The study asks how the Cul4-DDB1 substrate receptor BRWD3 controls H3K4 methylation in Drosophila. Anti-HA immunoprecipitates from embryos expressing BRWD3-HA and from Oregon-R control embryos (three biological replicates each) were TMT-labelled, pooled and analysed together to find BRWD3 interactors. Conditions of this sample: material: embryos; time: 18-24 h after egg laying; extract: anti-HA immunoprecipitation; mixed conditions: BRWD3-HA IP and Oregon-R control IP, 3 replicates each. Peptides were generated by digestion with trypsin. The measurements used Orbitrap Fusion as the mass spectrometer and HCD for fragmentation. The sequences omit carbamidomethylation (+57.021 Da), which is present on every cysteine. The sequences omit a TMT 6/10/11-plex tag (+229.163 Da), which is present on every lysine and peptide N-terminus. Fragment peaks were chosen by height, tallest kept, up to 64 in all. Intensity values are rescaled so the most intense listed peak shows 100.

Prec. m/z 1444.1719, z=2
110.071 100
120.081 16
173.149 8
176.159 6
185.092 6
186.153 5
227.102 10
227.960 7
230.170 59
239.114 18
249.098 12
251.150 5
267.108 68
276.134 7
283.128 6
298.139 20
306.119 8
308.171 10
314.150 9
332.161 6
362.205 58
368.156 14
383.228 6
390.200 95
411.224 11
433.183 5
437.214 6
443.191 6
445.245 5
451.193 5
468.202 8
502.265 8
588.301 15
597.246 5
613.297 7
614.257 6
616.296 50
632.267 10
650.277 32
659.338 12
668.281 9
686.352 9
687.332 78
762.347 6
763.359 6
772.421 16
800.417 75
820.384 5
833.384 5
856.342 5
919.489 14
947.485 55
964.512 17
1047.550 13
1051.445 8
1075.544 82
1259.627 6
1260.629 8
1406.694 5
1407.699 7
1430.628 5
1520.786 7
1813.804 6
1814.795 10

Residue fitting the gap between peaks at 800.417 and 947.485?
It works out to 147.068, which fits phenylalanine (F) (residue mass 147.068).

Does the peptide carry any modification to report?
Modifications to report: none.

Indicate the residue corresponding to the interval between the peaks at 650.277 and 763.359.
A gap of 113.082 fits leucine or isoleucine (L/I), residue mass 113.084.

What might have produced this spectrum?
CPEALFQPSFLGMEACGIHETTY
Conf.: secure, 99%
Next best: none

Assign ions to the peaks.
ion	m/z
immonium H	110.071
b1	390.200
b7	1075.544
b4	687.332
b5	800.417
HE internal	267.108
intact tag	230.170
a1	362.205
b6	947.485
b3	616.296
y5	650.277
PEA internal	298.139
HE-CO internal	239.114
a5	772.421
immonium F	120.081
a3	588.301
a6	919.489
HET internal	368.156
a7	1047.550
HE-H2O internal	249.098
a4	659.338
PEAL internal	411.224
GIH internal	308.171
PE internal	227.102
y5-H2O	632.267
PSF-H2O internal	314.150
PEALFQ internal	686.352
b9 M+1	1260.629
PSFLG internal	502.265
y9	1051.445
CGIH internal	468.202
FQ internal	276.134
b10 M+1	1407.699
y6	763.359
y2	283.128
PS internal	185.092
GIHE internal	437.214
b9	1259.627
PSF internal	332.161
PSFL internal	445.245
b10	1406.694
IH internal	251.150
y7	820.384

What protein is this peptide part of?
Actin-5C (Act5C, P10987), residues 258 to 280.

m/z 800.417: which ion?
That peak, m/z 800.417, is b5: the first 5 residues (CPEAL), charge 1+.

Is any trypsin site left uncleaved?
There are none.